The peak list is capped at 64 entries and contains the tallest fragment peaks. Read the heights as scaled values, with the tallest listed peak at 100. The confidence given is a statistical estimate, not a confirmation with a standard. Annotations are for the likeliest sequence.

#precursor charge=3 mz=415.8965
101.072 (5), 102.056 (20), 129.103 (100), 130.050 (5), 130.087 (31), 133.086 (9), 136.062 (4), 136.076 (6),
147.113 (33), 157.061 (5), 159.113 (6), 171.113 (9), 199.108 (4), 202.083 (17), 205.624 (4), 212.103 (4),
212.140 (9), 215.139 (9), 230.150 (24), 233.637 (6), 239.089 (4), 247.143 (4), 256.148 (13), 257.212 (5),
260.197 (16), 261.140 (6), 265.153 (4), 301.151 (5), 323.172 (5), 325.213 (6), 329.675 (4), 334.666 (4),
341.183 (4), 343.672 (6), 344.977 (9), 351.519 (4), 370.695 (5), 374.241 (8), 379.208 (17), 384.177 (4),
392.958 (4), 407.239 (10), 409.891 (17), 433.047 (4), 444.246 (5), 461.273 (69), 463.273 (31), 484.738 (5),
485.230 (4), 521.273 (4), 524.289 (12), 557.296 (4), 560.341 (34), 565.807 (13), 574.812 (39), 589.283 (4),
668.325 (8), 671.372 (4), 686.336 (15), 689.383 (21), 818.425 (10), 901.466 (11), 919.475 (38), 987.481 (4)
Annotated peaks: 102.056 is immonium E; 129.103 is y1-H2O; 130.087 is y1-NH3; 147.113 is y1; 171.113 is a2; 199.108 is b2; 202.083 is internal SN; 205.624 is b4-H2O²⁺; 212.140 is internal TK-H2O; 230.150 is internal TK; 260.197 is y2; 301.151 is internal VSN; 334.666 is b6-H2O²⁺; 343.672 is b6²⁺; 374.241 is y3; 409.891 is precursor-H2O³⁺; 444.246 is y4-NH3; 461.273 is y4; 484.738 is b9-H2O²⁺; 485.230 is b9-NH3²⁺; 524.289 is y9²⁺; 557.296 is b5; 560.341 is y5; 565.807 is y10-H2O²⁺; 574.812 is y10²⁺; 668.325 is b6-H2O; 671.372 is y6-H2O; 686.336 is b6; 689.383 is y6; 818.425 is y7; 901.466 is y8-H2O; 919.475 is y8
Peptide call: PTKTEEVSNLK
ID confidence: 99%
Mass error: +5.2 ppm | Source protein: La-related protein 1 (LARP1, Q6PKG0) | Protein's organism: Homo sapiens | Order taken from the database: none

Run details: Sampled organism(s): Homo sapiens. The sample: strain: SH-SY5Y; material: cells; genotype: tetracycline-inducible TrkA expression, induced; treatment: NGF with and without cycloheximide, unstimulated control (SILAC mix); method: Q Exactive, triple SILAC labelling; extract: phosphopeptides, SCX fractionation and TiO2 enrichment; silac time points: 0 min, 120 min, 120 min with cycloheximide; fraction: SCX S03_S04_S05_S06. MS/MS fragmentation: HCD.